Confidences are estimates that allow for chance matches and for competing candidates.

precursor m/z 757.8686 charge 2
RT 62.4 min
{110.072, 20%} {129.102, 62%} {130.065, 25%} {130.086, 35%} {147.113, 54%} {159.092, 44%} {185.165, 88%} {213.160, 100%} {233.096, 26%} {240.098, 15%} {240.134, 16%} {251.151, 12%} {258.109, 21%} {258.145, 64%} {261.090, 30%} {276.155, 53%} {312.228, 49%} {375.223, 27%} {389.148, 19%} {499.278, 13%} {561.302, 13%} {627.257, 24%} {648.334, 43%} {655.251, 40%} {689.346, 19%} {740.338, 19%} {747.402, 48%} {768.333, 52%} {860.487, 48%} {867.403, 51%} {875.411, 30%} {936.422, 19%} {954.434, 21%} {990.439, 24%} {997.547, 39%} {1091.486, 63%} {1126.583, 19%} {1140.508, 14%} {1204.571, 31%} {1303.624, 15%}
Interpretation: MEQEHLVSWVEK, secure
Modified residues: none
Molecular formula: C67H103N17O21S
Calculated mass: 1513.7235 Da
Precursor error: -0.6 ppm
Explained intensity: 81%
From protein: ATP synthase subunit b (atp5pb, A0A8C4I1W6)
Protein's organism: Dicentrarchus labrax
Order not fixed by the main ion series: M1-E2
Fragment annotation: 110.07 [imm. H], 129.10 [y1-H2O], 130.09 [y1-NH3], 147.11 [y1], 159.09 [imm. W], 185.17 [int(LV-CO)], 213.16 [int(LV)], 233.10 [a2], 240.10 [int(EQ-H2O)], 251.15 [int(HL)], 258.11 [int(EQ)], 258.15 [y2-H2O], 261.09 [b2], 276.16 [y2], 375.22 [y3], 389.15 [b3], 499.28 [y8++], 561.30 [y4], 627.26 [a5], 648.33 [y5], 655.25 [b5], 740.34 [a6], 747.40 [y6], 768.33 [b6], 860.49 [y7], 867.40 [b7], 936.42 [b8-H2O], 954.43 [b8], 997.55 [y8], 1126.58 [y9], 1140.51 [b9]

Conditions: Sample from Dicentrarchus labrax. Conditions of this sample: material: liver; time: 85 days of feeding. Peptides were generated by digestion with trypsin. Mass spectrometer: Q Exactive.